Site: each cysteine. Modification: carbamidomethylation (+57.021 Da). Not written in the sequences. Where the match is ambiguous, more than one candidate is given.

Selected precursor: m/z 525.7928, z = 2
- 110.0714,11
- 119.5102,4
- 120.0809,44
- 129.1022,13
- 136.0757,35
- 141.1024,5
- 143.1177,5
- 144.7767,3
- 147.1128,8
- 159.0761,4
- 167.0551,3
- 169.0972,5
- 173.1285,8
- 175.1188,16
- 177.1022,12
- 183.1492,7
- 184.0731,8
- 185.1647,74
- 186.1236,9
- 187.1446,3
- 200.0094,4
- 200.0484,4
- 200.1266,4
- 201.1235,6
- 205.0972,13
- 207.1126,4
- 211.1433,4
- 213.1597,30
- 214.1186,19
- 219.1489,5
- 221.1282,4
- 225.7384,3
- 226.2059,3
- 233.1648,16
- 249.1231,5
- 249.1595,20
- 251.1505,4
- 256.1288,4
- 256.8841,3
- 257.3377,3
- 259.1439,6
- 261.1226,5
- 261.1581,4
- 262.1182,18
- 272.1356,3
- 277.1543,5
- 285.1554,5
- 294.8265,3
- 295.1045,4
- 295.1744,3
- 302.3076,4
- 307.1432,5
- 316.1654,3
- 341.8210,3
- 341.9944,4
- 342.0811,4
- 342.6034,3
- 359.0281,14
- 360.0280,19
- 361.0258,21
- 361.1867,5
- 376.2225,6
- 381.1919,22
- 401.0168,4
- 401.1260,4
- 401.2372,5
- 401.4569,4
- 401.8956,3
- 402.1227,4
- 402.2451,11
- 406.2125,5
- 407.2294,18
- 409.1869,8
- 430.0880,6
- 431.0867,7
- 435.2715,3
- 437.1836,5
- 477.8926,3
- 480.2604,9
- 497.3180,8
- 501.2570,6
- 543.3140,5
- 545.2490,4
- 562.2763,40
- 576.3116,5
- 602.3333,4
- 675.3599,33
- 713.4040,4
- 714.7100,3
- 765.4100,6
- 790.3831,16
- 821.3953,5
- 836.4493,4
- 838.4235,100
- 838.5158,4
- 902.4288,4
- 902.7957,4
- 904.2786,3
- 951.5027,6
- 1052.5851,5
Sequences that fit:
* VIYLCLNR 99%
Monoisotopic mass: 1049.5692 Da; Backbone bonds with an ion: 6 of 7; From protein: DNA ligase (A0A0F7SFL7); Residues: 319-326
Peak identities: 136.0757 -> Y immonium | 175.1188 -> y1 | 185.1647 -> a2 | 213.1597 -> b2 | 272.1356 -> y2-NH3 | 376.2225 -> b3 | 402.2451 -> y3 | 437.1836 -> int. YLC | 545.2490 -> y4-NH3 | 562.2763 -> y4 | 675.3599 -> y5 | 821.3953 -> y6-NH3 | 838.4235 -> y6 | 951.5027 -> y7

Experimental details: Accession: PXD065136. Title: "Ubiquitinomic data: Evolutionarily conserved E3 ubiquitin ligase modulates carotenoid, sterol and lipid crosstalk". The sample derives from Phaffia rhodozyma. Conditions of this sample: strain: CBS 6938; material: cells; time: 12 h culture; extract: K-ε-GG ubiquitin remnant peptide enrichment. The proteins were cleaved with trypsin. These are HCD spectra acquired on Q Exactive HF-X.